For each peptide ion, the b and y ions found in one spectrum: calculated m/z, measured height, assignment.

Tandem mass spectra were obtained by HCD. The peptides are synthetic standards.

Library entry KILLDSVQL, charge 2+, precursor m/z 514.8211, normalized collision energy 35
132.10 90 y1
242.19 6 b2
260.16 43 y2
355.27 21 b3
359.23 3 y3
468.35 21 b4
561.29 1 y5
583.38 34 b5
670.41 100 b6
769.48 80 b7
897.54 25 b8
900.54 2 y8

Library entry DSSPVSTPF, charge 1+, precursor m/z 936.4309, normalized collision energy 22
263.14 25 y2
290.10 1 b3
364.19 15 y3
387.15 4 b4
451.22 5 y4
486.22 24 b5
573.25 6 b6
647.34 35 y6
674.30 100 b7
734.37 5 y7
771.35 2 b8

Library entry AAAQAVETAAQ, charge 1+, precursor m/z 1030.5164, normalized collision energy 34
143.08 28 b2
147.08 23 y1
214.12 39 b3
218.11 25 y2
289.15 7 y3
342.18 100 b4
390.20 7 y4
413.21 100 b5
512.28 29 b6
519.24 3 y5
618.31 1 y6
641.33 6 b7
689.35 1 y7
742.37 6 b8
813.41 2 b9
884.45 1 b10

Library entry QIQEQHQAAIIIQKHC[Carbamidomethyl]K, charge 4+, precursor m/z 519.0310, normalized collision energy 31
147.11 45 y1
242.15 33 b2
307.14 45 y2
407.22 45 y6++
444.20 84 y3
463.77 29 y7++
482.24 7 b8++
482.94 45 y12+++
517.75 10 b9++
525.62 8 y13+++
555.83 20 y9++
568.64 49 y14+++
572.30 50 y4
574.30 10 b10++
591.34 67 y10++
611.32 9 y15+++
643.00 10 b16+++
655.37 38 y11++
700.36 100 y5
723.90 41 y12++
813.44 79 y6
926.52 36 y7
1039.61 7 y8

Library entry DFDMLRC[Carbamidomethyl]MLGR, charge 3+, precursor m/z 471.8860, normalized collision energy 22
175.12 1 y1
232.14 1 y2
263.10 10 b2
345.22 3 y3
378.13 4 b3
396.70 6 y6++
453.24 11 y7++
476.26 1 y4
509.17 1 b4
518.76 17 y8++
576.28 100 y9++
636.30 2 y5
649.81 3 y10++

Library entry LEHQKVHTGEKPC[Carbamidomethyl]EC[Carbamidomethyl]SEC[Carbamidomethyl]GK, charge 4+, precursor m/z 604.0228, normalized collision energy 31
147.11 7 y1
204.13 9 y2
243.13 21 b2
364.16 13 y3
380.19 26 b3
436.74 29 b7++
487.26 7 b8++
508.25 4 b4
560.23 26 y14+++
563.70 18 y9++
580.24 5 y5
611.95 5 b15+++
627.75 6 y10++
635.95 11 y16+++
644.34 7 b11++
678.63 28 y17+++
683.98 7 b17+++
720.78 23 y12++
724.32 100 y18+++
735.41 4 b6
737.32 4 b18+++
740.27 11 y6
767.33 30 y19+++
771.31 61 y13++
839.83 20 y14++
889.37 7 y15++
953.42 9 y16++
1126.40 11 y9

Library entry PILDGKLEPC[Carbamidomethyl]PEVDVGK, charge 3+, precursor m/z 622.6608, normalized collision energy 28
147.11 4 y1
204.13 13 y2
211.14 42 b2
303.20 20 y3
324.23 7 b3
369.23 1 b7++
372.20 7 y7++
418.23 6 y4
433.75 7 b8++
439.26 7 b4
452.22 2 y8++
482.28 2 b9++
496.28 1 b5
500.74 25 y9++
517.30 5 y5
562.29 11 b10++
610.82 1 b11++
624.37 4 b6
646.34 2 y6
675.34 2 b12++
685.85 2 y12++
714.36 17 y13++
724.88 2 b13++
737.46 3 b7
743.39 45 y7
771.88 22 y14++
782.39 9 b14++
828.42 100 y15++
831.92 1 b15++
866.50 15 b8
884.96 23 y16++
903.42 4 y8
1000.48 43 y9
1123.58 3 b10
1129.52 8 y10
1242.60 7 y11

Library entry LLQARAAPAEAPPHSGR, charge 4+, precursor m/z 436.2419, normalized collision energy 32
175.12 5 y1
227.18 12 b2
228.62 15 y4++
232.14 3 y2
277.15 26 y5++
291.69 2 b5++
319.17 12 y3
325.67 100 y6++
340.17 12 y10+++
355.23 1 b3
361.19 14 y7++
411.25 1 b8++
425.71 2 y8++
456.23 17 y4
461.23 5 y9++
463.24 2 y14+++
505.93 5 y15+++
509.76 5 y10++
511.29 1 b10++
543.63 2 y16+++
553.28 86 y5
582.37 2 b5
650.34 83 y6
653.41 3 b6
694.36 3 y14++
721.37 18 y7
724.45 12 b7
758.39 2 y15++
850.42 10 y8
892.54 2 b9
921.45 6 y9

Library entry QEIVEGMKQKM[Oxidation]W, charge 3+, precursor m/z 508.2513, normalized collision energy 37
205.10 100 y1
258.11 48 b2
352.13 33 y2
368.69 14 y5++
371.19 49 b3
462.73 19 y7++
470.26 24 b4
480.23 23 y3
527.25 49 y8++
576.78 33 y9++
599.30 34 b5
608.29 13 y4
736.38 30 y5
924.44 39 y7

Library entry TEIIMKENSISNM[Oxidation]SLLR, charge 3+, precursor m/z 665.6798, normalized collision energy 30
175.12 15 y1
231.10 100 b2
344.18 31 b3
375.20 3 y6++
401.29 5 y3
457.27 4 b4
488.32 19 y4
588.31 5 b5
635.35 6 y5
704.37 25 y12++
749.40 18 y6
769.89 29 y13++
826.43 36 y14++
836.43 73 y7
845.44 5 b7
882.97 40 y15++
949.51 13 y8
1036.55 13 y9
1046.52 13 b9
1150.59 14 y10
1279.63 11 y11

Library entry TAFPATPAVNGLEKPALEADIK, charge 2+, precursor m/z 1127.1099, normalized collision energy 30
147.11 13 y1
173.09 30 b2
260.20 43 y2
320.16 27 b3
375.22 7 y3
417.21 29 b4
446.26 23 y4
488.25 14 b5
575.30 12 y5
589.30 40 b6
688.39 6 y6
748.92 5 y14++
757.39 6 b8
832.96 83 y16++
856.48 84 y8
883.49 28 y17++
967.53 100 y19++
984.57 32 y9
1041.07 25 y20++
1113.61 19 y10
1226.70 11 y11
1283.72 24 y12
1397.74 44 b14
1397.76 44 y13
1496.83 11 y14
1567.87 8 y15
1664.92 75 y16
1934.06 5 y19